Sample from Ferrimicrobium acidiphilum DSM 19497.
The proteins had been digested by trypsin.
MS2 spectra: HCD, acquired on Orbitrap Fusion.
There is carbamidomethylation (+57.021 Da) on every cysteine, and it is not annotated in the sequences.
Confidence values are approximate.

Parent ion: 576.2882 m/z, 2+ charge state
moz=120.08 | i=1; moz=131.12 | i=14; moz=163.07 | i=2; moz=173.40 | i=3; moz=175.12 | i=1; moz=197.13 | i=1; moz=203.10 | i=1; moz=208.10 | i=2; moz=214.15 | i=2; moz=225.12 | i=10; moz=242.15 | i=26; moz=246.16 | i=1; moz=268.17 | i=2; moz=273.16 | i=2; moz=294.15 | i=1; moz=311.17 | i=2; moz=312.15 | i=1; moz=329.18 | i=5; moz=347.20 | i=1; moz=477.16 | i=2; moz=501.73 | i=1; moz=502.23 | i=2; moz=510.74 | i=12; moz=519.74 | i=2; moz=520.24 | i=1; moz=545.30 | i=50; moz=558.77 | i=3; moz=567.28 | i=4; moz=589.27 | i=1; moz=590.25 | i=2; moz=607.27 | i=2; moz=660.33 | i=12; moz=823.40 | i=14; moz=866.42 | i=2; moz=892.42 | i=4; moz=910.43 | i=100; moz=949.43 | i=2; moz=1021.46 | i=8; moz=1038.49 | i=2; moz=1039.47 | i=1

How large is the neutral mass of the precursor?
With 1.00728 as the proton mass, (m/z − 1.00728) × 2 = 1150.562 Da.

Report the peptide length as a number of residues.
Residue count: 10.

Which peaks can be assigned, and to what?
| m/z | ion |
|---|---|
| 175.12 | y1+ |
| 246.16 | y2+ |
| 347.20 | y3+ |
| 545.30 | y5+ |
| 273.16 | y5++ |
| 660.33 | y6+ |
| 823.40 | y7+ |
| 910.43 | y8+ |
| 1038.49 | y9+ |
| 519.74 | y9++ |
| 242.15 | b2+ |
| 329.18 | b3+ |
| 607.27 | b5+ |
| 892.42 | y8-H2O+ |
| 1021.46 | y9-NH3+ |
| 510.74 | y9-H2O++ |
| 225.12 | b2-NH3+ |
| 311.17 | b3-H2O+ |
| 312.15 | b3-NH3+ |
| 589.27 | b5-H2O+ |
| 590.25 | b5-NH3+ |
| 214.15 | a2+ |
| 567.28 | prec-H2O++ |
| 203.10 | internal TT |

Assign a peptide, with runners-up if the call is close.
1) LQSYDPTTAR (confidence 99%)